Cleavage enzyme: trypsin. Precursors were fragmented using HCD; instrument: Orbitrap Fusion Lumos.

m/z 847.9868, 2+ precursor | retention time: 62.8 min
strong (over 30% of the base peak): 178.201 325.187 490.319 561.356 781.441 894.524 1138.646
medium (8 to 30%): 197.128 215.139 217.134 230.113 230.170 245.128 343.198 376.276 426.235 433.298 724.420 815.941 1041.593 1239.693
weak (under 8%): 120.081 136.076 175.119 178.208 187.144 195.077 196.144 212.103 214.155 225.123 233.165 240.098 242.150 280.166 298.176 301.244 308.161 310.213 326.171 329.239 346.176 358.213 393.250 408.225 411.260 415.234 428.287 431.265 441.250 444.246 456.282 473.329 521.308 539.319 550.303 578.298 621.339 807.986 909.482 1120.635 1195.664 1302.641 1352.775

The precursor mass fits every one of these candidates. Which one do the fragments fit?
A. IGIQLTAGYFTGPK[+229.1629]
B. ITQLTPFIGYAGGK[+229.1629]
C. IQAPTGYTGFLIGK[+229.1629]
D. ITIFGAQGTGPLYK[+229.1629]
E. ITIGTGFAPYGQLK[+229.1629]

The answer is ITQLTPFIGYAGGK[+229.1629], option B. Counting the matched b and y ions gives 2 for A, 14 for B, 3 for C, 2 for D and 2 for E.

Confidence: 99%
Peak identities: 120.081 (imm F), 136.076 (imm Y), 187.144 (a2), 197.128 (b2-H2O), 212.103 (int. TQ-H2O), 214.155 (int. QL-CO), 215.139 (b2), 217.134 (int. PF-CO), 230.113 (int. TQ), 230.170 (cleaved tag), 242.150 (int. QL), 245.128 (int. PF), 325.187 (b3-H2O), 326.171 (b3-NH3), 343.198 (b3), 346.176 (int. TPF), 358.213 (int. PFI), 376.276 (y1), 415.234 (int. PFIG), 428.287 (a4), 433.298 (y2), 444.246 (int. TQLT), 456.282 (b4), 490.319 (y3), 539.319 (b5-H2O), 561.356 (y4), 578.298 (int. PFIGY), 724.420 (y5), 781.441 (y6), 894.524 (y7), 1041.593 (y8), 1138.646 (y9), 1239.693 (y10), 1352.775 (y11)